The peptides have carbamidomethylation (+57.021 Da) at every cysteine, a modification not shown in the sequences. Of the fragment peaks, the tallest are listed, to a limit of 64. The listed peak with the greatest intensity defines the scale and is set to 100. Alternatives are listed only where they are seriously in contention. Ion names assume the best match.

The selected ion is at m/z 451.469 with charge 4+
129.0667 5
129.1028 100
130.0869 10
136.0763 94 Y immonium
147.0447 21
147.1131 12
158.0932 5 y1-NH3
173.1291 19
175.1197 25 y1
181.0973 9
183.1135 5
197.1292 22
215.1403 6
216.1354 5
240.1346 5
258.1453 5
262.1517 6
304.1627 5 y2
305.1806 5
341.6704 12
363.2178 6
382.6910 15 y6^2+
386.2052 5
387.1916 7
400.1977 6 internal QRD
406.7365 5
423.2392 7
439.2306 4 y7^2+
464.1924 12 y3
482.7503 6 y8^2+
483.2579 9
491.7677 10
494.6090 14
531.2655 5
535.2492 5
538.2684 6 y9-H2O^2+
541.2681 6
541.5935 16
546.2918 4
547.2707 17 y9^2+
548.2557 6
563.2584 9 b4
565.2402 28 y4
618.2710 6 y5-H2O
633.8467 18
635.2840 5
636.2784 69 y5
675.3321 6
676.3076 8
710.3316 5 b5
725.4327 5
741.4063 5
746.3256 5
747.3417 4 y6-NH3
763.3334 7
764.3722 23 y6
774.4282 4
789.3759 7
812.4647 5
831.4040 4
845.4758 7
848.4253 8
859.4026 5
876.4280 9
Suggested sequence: YQRDFESLKATCER, probability 0.99
PTMs: only the fixed ones
Chemical formula: C76H119N23O26S
Calculated mass: 1801.8417 Da
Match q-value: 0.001
Source protein: Myosin phosphatase Rho-interacting protein (Mprip, Q5SWZ5)
Location: 1944-1957
Species: Mus musculus
Observed mass: 1801.847 Da
Order taken from the database: Y1-D4

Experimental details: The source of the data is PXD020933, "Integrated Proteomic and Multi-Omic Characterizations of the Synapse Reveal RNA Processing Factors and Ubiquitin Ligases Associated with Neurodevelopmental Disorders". Species listed for the study: Homo sapiens and Mus musculus. Conditions of this sample: material: cortex; genotype: wild type; treatment: immunoprecipitation with anti-CUL3; time: adult; extract: immunoprecipitate. The digestion used trypsin. The spectra come from Q Exactive, and fragmentation was by HCD.